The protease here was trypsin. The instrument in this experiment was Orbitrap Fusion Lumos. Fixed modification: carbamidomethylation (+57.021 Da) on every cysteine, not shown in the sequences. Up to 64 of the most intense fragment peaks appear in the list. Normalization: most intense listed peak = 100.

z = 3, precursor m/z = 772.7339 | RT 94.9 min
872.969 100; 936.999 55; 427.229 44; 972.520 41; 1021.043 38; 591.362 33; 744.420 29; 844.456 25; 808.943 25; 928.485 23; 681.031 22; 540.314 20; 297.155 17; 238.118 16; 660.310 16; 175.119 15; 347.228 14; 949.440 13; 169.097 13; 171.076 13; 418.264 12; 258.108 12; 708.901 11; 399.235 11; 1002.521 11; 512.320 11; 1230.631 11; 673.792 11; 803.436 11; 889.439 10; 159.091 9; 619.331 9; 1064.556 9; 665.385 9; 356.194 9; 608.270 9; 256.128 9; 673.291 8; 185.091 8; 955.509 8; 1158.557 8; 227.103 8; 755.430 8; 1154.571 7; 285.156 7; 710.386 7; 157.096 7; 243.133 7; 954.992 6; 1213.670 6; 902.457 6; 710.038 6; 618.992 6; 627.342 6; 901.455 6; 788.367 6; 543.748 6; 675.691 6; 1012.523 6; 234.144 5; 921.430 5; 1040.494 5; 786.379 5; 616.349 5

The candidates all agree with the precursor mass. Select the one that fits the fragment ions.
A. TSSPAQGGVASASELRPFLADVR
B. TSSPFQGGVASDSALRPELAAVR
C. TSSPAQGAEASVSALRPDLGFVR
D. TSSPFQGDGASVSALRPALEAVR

TSSPAQGAEASVSALRPDLGFVR (C).

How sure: 99%
Assigned peaks:
872.97	y17²⁺
937.00	y18²⁺
972.52	y19²⁺
1021.04	y20²⁺
591.36	y5
744.42	y14²⁺
844.46	y16²⁺
808.94	y15²⁺
928.49	y18-NH3²⁺
681.03	y20³⁺
297.16	internal PAQ
238.12	internal SPA-H2O
175.12	y1
169.10	internal PA
171.08	b2-H2O
258.11	b3-H2O
708.90	y13²⁺
803.44	y7
1064.56	y21²⁺
665.39	y12²⁺
256.13	internal SPA
185.09	internal SP
157.10	internal SP-CO
1213.67	y11-NH3
710.04	y21³⁺
1012.52	y20-NH3²⁺